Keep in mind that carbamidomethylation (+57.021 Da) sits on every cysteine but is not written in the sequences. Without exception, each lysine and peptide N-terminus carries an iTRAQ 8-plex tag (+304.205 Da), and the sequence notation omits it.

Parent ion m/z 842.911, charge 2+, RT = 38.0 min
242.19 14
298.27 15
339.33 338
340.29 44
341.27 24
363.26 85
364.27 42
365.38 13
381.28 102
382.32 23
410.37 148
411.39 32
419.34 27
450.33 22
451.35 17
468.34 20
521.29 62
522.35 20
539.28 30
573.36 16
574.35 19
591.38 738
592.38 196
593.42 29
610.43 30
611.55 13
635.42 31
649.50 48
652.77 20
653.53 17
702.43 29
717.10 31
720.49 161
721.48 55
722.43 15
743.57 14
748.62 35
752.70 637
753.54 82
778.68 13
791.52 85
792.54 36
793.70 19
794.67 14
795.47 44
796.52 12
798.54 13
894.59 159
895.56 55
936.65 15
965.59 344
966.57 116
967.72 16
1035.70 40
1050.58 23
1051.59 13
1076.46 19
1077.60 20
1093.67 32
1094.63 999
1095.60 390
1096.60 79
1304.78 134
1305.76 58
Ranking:
#1 NSECVAEPIQAY, 99%
Modified residues: only the fixed ones
Elemental formula: C65[13C]7H113N18[15N]O25S
Calculated mass: 1683.8081 Da
Matched intensity: 65%
Source protein: Xaa-Pro aminopeptidase 1 (Xpnpep1, O54975)
Residues: 19-30
Observed mass: 1683.807 Da
Termini: one end was not made by the enzyme
Peak labels:
1094.63	b7
591.38	y5
1095.60	b7 M+1
965.59	b6
592.38	y5 M+1
720.49	y6
894.59	b5
1304.78	b9
966.57	b6 M+1
381.28	y3
363.26	y3-H2O
791.52	y7
1305.76	b9 M+1
895.56	b5 M+1
721.48	y6 M+1
795.47	b4
792.54	y7 M+1
635.42	b3
702.43	y6-H2O
419.34	b1
382.32	y3 M+1
1050.58	y9
1051.59	y9 M+1
796.52	b4 M+1

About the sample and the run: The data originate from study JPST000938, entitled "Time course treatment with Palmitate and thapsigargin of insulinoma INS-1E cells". organism=Rattus rattus. Enzyme used for proteolysis: trypsin. Instrument: LTQ Orbitrap Velos, CID. Fragments were measured at unit resolution, so match them within 0.5 m/z.